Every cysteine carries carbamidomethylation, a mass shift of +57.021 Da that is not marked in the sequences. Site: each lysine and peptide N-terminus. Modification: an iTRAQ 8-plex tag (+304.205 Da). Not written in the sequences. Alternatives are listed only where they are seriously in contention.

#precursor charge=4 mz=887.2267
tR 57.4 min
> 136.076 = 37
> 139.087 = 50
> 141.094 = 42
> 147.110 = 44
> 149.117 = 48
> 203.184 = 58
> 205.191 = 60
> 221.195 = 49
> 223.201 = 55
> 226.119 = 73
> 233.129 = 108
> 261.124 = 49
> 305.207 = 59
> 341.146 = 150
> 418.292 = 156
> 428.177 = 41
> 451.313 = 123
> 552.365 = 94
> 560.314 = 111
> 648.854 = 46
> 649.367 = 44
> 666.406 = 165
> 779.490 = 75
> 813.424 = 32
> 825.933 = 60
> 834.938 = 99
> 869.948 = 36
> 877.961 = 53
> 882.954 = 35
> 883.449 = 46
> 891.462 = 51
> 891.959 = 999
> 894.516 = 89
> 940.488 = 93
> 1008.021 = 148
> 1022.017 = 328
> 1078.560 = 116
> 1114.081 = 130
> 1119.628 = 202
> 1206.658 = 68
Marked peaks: immonium Y (136.076), internal PQ (226.119), internal PY-CO (233.129), internal PY (261.124), internal PQD (341.146), b1 (418.292), internal SPQD (428.177), y1 (451.313), y2 (552.365), y7^2+ (560.314), b8^2+ (648.854), y3 (666.406), y4 (779.490), b12-H2O^2+ (825.933), b12^2+ (834.938), b13-NH3^2+ (883.449), b13^2+ (891.959), y5 (894.516), b14^2+ (940.488), b15^2+ (1022.017), b16^2+ (1078.560), b17^2+ (1114.081), y7 (1119.628), y8 (1206.658)
First choice: ICQTYGLRPSSTNPYIALSPQDINTK - 0.99
Precursor mass error: -0.9 ppm
Intensity explained: 80%
Cleavages seen: 15 of 25
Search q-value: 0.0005
Measured neutral mass: 3544.878 Da
Order not fixed by the main ion series: C2-R8, P9-T12, P20-Q21

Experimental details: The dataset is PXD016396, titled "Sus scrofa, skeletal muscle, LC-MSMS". The biological source of the sample is Sus scrofa domesticus. Recorded for this sample: run type: fraction series; strain: Duroc x Landrace x Large White crossbred; material: longissimus dorsi skeletal muscle; multiplexed diets: control (1.31% lysine), lysine deficiency (0.83% lysine), lysine rescue, pooled reference; fraction: 10. Digestion: trypsin. Data were collected with HCD fragmentation on Orbitrap Fusion.